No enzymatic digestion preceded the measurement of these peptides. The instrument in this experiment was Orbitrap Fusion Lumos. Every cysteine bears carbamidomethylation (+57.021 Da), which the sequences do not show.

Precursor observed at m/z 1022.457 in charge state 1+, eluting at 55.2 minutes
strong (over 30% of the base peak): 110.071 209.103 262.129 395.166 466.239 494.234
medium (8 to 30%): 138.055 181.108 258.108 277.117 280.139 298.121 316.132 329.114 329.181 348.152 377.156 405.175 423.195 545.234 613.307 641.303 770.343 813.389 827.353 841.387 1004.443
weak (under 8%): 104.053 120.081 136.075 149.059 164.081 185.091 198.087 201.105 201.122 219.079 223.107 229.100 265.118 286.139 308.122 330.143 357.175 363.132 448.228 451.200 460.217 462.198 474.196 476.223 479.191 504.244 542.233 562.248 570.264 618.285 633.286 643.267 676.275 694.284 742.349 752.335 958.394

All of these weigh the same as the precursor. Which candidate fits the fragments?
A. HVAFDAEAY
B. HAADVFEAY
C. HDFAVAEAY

B - HAADVFEAY.

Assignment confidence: almost certain, 99%
Peak annotations: 110.071 [immonium H], 120.081 [immonium F], 136.075 [immonium Y], 181.108 [a2], 209.103 [b2], 258.108 [internal AAD], 277.117 [internal FE], 280.139 [b3], 286.139 [internal ADV], 330.143 [internal FEA-H2O], 348.152 [internal FEA], 357.175 [internal AADV], 377.156 [b4-H2O], 395.166 [b4], 466.239 [a5], 476.223 [b5-H2O], 494.234 [b5], 613.307 [a6], 641.303 [b6], 742.349 [a7], 752.335 [b7-H2O], 770.343 [b7], 813.389 [a8], 841.387 [b8], 1004.443 [prec-H2O]